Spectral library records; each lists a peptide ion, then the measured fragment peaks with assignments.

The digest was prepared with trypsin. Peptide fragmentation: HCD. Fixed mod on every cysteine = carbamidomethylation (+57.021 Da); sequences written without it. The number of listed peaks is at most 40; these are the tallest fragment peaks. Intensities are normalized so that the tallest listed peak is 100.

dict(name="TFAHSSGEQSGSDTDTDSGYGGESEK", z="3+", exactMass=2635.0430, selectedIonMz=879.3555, x=np.array([163.060, 168.065, 171.076, 186.076, 189.086, 199.071, 204.086, 217.082, 221.128, 244.165, 274.091, 363.186, 366.139, 457.218, 544.251, 549.251, 606.271, 646.263, 696.783, 754.299, 769.334, 804.821, 817.345, 826.354, 838.375, 846.703, 862.334, 867.683, 873.060, 873.352, 913.387, 945.402, 1028.413, 1032.445, 1129.461, 1137.937, 1145.979, 1176.495, 1244.493, 1345.549]), int=np.array([11, 36, 5, 29, 6, 6, 100, 11, 11, 9, 8, 12, 36, 7, 5, 8, 25, 5, 12, 9, 12, 7, 11, 15, 5, 6, 7, 7, 7, 19, 24, 13, 16, 6, 15, 6, 7, 7, 12, 7]), ion=["", "", "", "", "internal DT-CO", "internal DT-H2O", "", "internal DT", "a2", "", "", "y3", "", "b4", "b5", "y5", "y6", "b13 2+", "b14 2+", "b15 2+", "y7", "b16 2+", "b8", "y8", "", "", "b17 2+", "", "", "prec-H2O 3+", "y9", "b9", "y10", "b10", "y11", "", "", "b12", "y12", ""])
Posterior probability: 0.99